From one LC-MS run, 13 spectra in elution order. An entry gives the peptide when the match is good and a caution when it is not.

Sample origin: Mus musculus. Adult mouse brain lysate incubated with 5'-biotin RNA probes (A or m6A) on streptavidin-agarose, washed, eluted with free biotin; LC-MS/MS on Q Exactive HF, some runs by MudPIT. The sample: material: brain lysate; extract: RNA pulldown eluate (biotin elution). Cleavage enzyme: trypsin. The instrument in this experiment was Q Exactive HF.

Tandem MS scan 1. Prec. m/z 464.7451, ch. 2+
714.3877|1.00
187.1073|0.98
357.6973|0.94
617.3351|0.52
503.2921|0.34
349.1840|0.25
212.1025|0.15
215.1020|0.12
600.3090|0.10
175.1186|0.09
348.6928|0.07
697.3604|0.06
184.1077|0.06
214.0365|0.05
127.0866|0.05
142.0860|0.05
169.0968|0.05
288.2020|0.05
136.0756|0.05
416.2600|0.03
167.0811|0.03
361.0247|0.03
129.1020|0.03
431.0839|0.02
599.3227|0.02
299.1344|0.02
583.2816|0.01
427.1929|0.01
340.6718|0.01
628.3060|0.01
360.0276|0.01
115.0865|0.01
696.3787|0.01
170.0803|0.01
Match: DVPNSQLR
Probability: 99%
Competing matches: -
PTMs: none
Source protein: YTH domain-containing family protein 2 (Ythdf2, Q91YT7)
Order taken from the database: D1-V2
Peak identities: 175.12 y1 | 184.11 int PN-CO | 187.11 a2 | 212.10 int PN | 215.10 b2 | 288.20 y2 | 299.13 int PNS | 348.69 y6-H2O 2+ | 349.18 y6-NH3 2+ | 357.70 y6 2+ | 416.26 y3 | 427.19 int PNSQ | 503.29 y4 | 599.32 y5-H2O | 600.31 y5-NH3 | 617.34 y5 | 696.38 y6-H2O | 697.36 y6-NH3 | 714.39 y6

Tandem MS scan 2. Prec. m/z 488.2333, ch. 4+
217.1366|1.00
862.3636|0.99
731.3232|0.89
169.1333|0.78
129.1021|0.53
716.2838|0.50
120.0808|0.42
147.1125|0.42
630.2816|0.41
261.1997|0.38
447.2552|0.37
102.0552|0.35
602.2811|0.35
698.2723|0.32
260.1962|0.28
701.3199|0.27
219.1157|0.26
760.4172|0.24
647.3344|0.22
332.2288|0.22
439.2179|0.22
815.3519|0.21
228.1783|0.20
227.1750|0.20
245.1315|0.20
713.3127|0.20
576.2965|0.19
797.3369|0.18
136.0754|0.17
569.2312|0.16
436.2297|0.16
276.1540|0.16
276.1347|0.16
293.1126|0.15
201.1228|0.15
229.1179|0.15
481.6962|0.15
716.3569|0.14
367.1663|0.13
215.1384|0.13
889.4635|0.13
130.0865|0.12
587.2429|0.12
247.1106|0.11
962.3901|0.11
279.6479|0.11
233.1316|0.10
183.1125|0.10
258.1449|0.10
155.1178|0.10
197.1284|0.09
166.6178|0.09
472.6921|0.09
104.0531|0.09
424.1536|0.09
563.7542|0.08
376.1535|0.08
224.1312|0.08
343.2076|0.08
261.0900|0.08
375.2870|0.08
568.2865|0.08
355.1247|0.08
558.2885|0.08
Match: no reliable match

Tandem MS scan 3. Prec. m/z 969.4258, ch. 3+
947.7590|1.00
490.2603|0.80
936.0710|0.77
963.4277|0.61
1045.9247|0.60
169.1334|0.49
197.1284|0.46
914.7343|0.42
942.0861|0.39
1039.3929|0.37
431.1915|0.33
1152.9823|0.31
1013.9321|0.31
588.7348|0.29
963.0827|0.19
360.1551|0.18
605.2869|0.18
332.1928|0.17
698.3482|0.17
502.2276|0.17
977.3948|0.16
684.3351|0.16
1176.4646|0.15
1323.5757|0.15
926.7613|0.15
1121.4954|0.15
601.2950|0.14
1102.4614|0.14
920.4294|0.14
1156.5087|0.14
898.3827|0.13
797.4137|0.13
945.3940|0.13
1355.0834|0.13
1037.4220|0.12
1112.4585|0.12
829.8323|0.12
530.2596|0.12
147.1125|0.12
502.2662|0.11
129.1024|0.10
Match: unknown

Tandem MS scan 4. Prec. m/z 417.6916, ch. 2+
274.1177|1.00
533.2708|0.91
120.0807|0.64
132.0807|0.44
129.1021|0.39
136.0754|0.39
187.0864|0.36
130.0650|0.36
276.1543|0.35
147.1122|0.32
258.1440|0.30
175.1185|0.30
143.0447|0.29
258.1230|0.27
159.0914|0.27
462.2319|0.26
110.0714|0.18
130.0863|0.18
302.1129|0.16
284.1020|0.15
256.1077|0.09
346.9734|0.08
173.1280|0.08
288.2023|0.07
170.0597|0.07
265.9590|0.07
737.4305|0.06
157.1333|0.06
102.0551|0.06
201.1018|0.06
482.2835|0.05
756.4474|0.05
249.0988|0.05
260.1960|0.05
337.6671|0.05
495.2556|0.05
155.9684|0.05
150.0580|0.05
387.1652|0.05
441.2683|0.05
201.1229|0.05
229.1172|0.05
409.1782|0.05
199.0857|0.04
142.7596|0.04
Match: unassigned

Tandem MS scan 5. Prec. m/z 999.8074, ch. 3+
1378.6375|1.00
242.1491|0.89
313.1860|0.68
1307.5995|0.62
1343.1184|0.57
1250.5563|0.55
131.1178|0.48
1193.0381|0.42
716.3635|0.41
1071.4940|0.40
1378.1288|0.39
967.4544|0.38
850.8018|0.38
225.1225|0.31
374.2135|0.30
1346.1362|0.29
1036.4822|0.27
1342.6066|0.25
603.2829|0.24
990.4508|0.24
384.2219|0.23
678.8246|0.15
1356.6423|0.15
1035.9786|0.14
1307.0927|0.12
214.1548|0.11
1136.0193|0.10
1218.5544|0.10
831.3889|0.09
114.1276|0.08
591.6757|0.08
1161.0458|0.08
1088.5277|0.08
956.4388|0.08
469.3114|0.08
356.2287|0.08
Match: LQAALDNEAGGRPAM(ox)EPGNGSLDLGGDAAGR picked at isotope +1
Probability: 90%
Competing matches: -
PTMs: oxidation on M15
Order taken from the database: L1-Q2, G10-E16, P17-N19, G20-L22, G25-D27, A28-R31
Peak identities: 214.15 a2 | 225.12 b2-NH3 | 242.15 b2 | 313.19 b3 | 356.23 a4 | 374.21 y4 | 384.22 b4 | 603.28 y7 | 678.82 y15 2+ | 716.36 y8 | 831.39 y9 | 1035.98 y22 2+ | 1036.48 y22 2+ 13C | 1071.49 y23 2+ | 1088.53 y12 | 1136.02 y24 2+ | 1161.05 y25-CH4SO 2+ | 1193.04 y25 2+ | 1218.55 y26-CH4SO 2+ | 1250.56 y26 2+ | 1307.09 y27 2+ | 1307.60 y27 2+ 13C | 1342.61 y28 2+ | 1343.12 y28 2+ 13C | 1346.14 y29-CH4SO 2+ | 1356.64 y15 | 1378.13 y29 2+ | 1378.64 y29 2+ 13C

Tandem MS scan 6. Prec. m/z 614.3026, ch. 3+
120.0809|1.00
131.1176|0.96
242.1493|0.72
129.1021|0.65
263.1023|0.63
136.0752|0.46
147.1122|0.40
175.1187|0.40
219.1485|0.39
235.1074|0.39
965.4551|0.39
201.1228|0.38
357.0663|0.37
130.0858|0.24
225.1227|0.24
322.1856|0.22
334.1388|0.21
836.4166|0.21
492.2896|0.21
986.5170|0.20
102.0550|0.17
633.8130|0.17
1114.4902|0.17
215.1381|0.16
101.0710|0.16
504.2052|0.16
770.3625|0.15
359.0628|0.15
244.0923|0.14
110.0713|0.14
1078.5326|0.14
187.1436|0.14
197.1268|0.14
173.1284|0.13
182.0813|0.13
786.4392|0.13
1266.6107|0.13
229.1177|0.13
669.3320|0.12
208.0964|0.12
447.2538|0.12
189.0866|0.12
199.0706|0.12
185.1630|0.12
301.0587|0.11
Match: LQDFASTIEVM(ox)EEGKK
Probability: 90%
Competing matches: -
PTMs: oxidation on M11
Source protein: Myosin-11 (Myh11, O08638)
Order taken from the database: L1-Q2, D3-F4, S6-T7, V10-K15
Peak identities: 101.07 imm(Q) | 102.06 imm(E) | 120.08 imm(F) | 129.10 y1-H2O | 130.09 y1-NH3 | 147.11 y1 | 225.12 b2-NH3 | 242.15 b2 | 334.14 int DFA | 633.81 y11 2+ | 669.33 y12 2+ | 836.42 y7 | 965.46 y8 | 1078.53 y9 | 1266.61 y11

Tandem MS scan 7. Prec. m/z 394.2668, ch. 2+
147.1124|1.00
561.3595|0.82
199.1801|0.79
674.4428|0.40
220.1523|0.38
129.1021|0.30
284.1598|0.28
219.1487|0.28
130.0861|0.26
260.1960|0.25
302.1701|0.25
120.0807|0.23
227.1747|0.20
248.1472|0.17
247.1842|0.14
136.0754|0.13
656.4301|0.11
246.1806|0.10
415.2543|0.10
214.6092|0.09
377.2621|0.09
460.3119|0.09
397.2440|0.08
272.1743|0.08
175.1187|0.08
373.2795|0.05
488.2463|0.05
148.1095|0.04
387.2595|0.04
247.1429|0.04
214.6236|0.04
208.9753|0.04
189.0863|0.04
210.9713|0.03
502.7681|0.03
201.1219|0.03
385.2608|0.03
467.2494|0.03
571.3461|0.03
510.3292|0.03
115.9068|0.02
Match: unassigned

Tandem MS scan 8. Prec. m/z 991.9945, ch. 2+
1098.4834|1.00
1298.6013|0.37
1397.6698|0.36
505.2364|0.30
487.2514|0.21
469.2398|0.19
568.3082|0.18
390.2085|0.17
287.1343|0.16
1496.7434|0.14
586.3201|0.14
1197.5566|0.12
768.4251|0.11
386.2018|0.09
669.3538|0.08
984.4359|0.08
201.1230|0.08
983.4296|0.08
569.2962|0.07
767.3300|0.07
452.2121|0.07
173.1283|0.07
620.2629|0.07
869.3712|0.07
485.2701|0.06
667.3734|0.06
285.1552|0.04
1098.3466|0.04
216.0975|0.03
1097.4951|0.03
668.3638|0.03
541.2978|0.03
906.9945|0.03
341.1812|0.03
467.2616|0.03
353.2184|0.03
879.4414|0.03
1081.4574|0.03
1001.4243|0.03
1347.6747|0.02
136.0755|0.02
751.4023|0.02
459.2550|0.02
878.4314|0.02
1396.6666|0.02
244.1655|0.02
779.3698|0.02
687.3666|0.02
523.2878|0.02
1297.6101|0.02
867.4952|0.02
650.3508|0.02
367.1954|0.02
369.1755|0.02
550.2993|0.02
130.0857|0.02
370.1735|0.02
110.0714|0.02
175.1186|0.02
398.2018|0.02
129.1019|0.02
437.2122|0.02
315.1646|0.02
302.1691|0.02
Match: no confident match
Several fragments fit a peptide of similar m/z: TVTNAVVTVPAYFNDSQR, 2+, precursor 991.50. Ions: 175.12 y1 | 201.12 b2 | 302.17 b3 | 390.21 y3 | 487.25 b5 | 505.24 y4 | 586.32 b6 | 1097.50 y9 | 1297.61 y11

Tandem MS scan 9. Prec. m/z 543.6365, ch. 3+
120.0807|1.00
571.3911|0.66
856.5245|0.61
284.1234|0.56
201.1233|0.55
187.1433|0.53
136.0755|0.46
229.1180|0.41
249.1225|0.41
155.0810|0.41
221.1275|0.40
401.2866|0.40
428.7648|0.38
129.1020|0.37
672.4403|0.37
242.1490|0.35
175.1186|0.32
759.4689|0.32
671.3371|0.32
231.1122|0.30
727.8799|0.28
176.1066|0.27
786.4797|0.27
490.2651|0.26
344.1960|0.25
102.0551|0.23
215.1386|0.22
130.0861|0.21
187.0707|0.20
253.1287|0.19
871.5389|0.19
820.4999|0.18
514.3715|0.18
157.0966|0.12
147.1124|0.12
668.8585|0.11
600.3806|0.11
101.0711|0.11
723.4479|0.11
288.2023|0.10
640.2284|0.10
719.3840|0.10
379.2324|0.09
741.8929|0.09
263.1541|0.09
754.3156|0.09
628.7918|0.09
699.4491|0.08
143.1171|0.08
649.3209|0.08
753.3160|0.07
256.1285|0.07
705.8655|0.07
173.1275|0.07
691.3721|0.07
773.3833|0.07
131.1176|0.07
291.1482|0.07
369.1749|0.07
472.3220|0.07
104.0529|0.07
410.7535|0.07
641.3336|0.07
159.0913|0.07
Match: FTLQPGEPSTGLLIR
Probability: 99%
Competing matches: -
PTMs: none
Source protein: tRNA 2'-phosphotransferase 1 (Trpt1, Q8K3A2)
Order taken from the database: F1-T2, L3-Q4, P5-E7
Peak identities: 101.07 imm(Q) | 102.06 imm(E) | 120.08 imm(F) | 155.08 int PG | 175.12 y1 | 187.07 int GE | 187.14 int TL-CO | 215.14 int TL | 221.13 a2 | 231.11 b2-H2O | 242.15 int LQ | 249.12 b2 | 284.12 int PGE | 288.20 y2 | 344.20 b3-H2O | 401.29 y3 | 428.76 y8 2+ | 490.27 b4 | 514.37 y4 | 571.39 y5 | 672.44 y6 | 759.47 y7 | 773.38 b7 | 856.52 y8

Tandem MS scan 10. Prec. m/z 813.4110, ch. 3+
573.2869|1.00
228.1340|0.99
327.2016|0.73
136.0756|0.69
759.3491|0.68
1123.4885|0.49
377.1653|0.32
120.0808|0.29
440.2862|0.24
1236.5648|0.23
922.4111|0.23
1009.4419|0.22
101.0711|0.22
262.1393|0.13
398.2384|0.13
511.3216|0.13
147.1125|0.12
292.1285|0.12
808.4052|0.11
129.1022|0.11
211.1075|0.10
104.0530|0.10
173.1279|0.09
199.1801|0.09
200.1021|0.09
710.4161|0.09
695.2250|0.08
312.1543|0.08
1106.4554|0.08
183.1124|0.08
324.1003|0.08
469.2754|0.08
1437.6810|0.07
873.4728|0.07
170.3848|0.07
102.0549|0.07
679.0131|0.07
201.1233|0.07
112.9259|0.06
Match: unidentified

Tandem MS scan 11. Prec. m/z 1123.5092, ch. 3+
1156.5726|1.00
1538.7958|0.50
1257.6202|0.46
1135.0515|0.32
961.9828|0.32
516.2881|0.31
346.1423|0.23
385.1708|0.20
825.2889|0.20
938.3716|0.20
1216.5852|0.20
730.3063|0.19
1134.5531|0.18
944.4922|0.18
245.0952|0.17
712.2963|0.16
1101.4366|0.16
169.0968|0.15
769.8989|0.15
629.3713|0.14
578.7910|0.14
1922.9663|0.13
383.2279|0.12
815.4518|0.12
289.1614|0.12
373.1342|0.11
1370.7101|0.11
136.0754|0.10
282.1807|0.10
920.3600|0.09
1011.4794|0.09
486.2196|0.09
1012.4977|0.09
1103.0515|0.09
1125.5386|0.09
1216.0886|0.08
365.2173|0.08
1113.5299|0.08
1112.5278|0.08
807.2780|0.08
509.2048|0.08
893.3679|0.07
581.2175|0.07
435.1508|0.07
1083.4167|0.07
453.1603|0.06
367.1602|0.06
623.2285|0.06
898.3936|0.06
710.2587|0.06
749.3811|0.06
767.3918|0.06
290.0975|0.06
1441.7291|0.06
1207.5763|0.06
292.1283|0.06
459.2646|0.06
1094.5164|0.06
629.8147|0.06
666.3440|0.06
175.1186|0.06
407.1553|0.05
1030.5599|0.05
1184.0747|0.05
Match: SDSYQEDIYPM(ox)TPGTEPALTPDEWLGGINR
Probability: 99%
Competing matches: -
PTMs: oxidation on M11
Source protein: Coronin-2B (Coro2b, Q8BH44)
Order taken from the database: S1-S3, P10-M11, P13-E16, P21-D22, G27-I28
Peak identities: 136.08 imm(Y) | 169.10 int PA | 175.12 y1 | 245.10 int PM(ox) | 282.18 int PAL | 289.16 y2 | 290.10 b3 | 292.13 int YQ | 346.14 int PM(ox)T | 373.13 int QED | 383.23 int PALT | 385.17 int PGTE | 435.15 b4-H2O | 453.16 b4 | 459.26 y4 | 486.22 int QEDI | 509.20 int YPM(ox)T | 516.29 y5 | 578.79 y10 2+ | 581.22 b5 | 629.37 y6 | 710.26 b6 | 769.90 y14 2+ | 807.28 b7-H2O | 815.45 y7 | 825.29 b7 | 920.36 b8-H2O | 938.37 b8 | 944.49 y8 | 961.98 y18 2+ | 1012.50 y19 2+ | 1083.42 b9-H2O | 1101.44 b9 | 1125.54 y21-H2O 2+ | 1134.55 y21 2+ | 1135.05 y21 2+ 13C | 1156.57 y10 | 1184.07 y22-CH4SO 2+ | 1207.58 y22-NH3 2+ | 1216.09 y22 2+ | 1216.59 y22 2+ 13C | 1257.62 y11 | 1370.71 y12 | 1441.73 y13 | 1538.80 y14 | 1922.97 y18

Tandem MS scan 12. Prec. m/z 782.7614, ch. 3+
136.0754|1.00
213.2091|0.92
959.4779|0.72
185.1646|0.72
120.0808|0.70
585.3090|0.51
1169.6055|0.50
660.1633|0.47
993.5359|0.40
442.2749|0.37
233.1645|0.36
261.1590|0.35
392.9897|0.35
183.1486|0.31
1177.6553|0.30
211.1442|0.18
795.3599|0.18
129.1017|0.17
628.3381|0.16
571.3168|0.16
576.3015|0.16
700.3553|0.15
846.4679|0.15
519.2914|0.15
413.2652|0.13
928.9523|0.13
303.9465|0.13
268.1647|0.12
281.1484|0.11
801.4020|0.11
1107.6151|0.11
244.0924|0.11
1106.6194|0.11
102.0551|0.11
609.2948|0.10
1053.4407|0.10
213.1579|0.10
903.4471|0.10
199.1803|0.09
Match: AKYEQLLFLAPLGTTEEPLGR
Probability: 90%
Competing matches: -
PTMs: none
Source protein: Arf-GAP with GTPase, ANK repeat and PH domain-containing protein 2 (Agap2, Q3UHD9)
Order taken from the database: A1-L7, P11-L12, G13-T14, P18-R21
Peak identities: 102.06 imm(E) | 120.08 imm(F) | 136.08 imm(Y) | 183.15 int PL-CO | 211.14 int PL | 233.16 int LF-CO | 261.16 int LF | 268.16 int PLG | 442.27 y4 | 571.32 y5 | 576.30 y11-H2O 2+ | 585.31 y11 2+ | 700.36 y6 | 801.40 y7 | 846.47 b7 | 959.48 y9 | 993.54 b8 | 1106.62 b9 | 1107.62 b9 13C | 1169.61 y11 | 1177.66 b10

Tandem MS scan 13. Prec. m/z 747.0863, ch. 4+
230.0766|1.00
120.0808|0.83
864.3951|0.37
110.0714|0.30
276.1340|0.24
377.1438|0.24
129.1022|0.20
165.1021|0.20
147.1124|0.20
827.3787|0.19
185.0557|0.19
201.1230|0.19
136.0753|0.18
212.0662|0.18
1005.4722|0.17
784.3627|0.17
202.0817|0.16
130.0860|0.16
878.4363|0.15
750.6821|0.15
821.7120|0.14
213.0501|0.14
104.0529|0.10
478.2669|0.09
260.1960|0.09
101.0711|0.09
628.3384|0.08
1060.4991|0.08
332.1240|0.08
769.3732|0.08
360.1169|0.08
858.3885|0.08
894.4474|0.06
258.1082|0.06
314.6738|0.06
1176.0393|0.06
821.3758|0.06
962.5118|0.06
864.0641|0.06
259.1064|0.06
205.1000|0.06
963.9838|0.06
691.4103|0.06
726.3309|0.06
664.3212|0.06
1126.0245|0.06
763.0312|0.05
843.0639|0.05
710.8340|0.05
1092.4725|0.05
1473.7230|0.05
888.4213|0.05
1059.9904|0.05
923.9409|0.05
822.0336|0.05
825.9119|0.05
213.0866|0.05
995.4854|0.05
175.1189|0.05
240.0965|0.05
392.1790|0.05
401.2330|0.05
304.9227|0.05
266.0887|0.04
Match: no peptide assigned